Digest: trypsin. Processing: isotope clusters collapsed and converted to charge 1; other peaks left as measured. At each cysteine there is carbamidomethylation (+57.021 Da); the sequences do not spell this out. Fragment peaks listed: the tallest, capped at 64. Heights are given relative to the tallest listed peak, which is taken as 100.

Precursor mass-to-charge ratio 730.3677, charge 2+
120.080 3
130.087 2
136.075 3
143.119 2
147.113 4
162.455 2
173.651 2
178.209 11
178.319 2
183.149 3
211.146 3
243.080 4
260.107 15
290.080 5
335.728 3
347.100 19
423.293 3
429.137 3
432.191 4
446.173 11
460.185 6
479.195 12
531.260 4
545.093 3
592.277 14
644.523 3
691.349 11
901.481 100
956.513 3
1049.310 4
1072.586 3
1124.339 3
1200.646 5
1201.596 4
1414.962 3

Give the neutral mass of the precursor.
Subtract 1.00728 from the m/z and multiply the result by 2: 1458.721 Da.

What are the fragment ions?
y1 +K 147.113
y4 +CGN[+0.9840] 479.195
y5 +L 592.277
y6 +V 691.349
y8 +PI 901.481
y11 +EGI 1200.646
b2 +VC 260.107
b4 +EG 446.173
y1-NH3 130.087
internal IP-CO 183.149
internal IP 211.146
internal CE 290.080
internal CEGI 460.185

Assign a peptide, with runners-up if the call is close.
  VCEGIPIVLCGN[+0.9840]K - high

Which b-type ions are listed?
b2 and b4.